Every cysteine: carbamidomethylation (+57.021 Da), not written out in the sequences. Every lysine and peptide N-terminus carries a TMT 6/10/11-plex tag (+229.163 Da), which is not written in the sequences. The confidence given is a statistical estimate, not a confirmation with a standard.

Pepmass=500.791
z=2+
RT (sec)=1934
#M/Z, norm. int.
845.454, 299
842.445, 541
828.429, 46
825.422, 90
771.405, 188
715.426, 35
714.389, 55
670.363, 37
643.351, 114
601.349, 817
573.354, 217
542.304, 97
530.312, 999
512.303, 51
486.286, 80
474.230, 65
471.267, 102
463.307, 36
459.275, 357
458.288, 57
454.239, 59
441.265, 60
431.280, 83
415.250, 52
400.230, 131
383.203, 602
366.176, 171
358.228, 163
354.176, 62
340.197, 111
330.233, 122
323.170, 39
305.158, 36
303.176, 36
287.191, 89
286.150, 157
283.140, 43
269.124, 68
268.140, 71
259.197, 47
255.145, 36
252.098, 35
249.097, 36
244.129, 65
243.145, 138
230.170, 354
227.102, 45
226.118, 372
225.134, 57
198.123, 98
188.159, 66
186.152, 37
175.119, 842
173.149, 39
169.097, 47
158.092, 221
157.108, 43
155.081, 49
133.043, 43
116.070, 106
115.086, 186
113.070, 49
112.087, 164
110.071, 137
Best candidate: GATAAPQR (prob. 0.99)
Calculated mass: 999.5664 Da
Explained intensity: 67%
Backbone bonds with an ion: 7 of 7
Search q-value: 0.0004
From protein: WW domain-binding protein 11 (WBP11, Q9Y2W2)
Species: Homo sapiens
Precursor neutral mass: 999.567 Da
Labelled peaks: 112.09 = immonium R-NH3 | 157.11 = y(1)-H2O+ | 158.09 = y(1)-NH3+ | 169.10 = int AP | 175.12 = y(1)+ | 198.12 = int PQ-CO | 226.12 = int PQ | 230.17 = intact tag | 244.13 = int ATA | 259.20 = a(1)+ | 286.15 = y(2)-NH3+ | 287.19 = b(1)+ | 303.18 = y(2)+ | 330.23 = a(2)+ | 358.23 = b(2)+ | 383.20 = y(3)-NH3+ | 400.23 = y(3)+ | 431.28 = a(3)+ | 441.27 = b(3)-H2O+ | 454.24 = y(4)-NH3+ | 459.28 = b(3)+ | 471.27 = y(4)+ | 512.30 = b(4)-H2O+ | 530.31 = b(4)+ | 542.30 = y(5)+ | 573.35 = a(5)+ | 601.35 = b(5)+ | 643.35 = y(6)+ | 714.39 = y(7)+

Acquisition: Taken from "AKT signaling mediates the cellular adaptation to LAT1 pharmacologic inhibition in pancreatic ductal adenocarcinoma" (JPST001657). Biological source: Homo sapiens. Sample conditions: strain: MIA PaCa-2; material: cells. Digested with trypsin. Instrument = Q Exactive.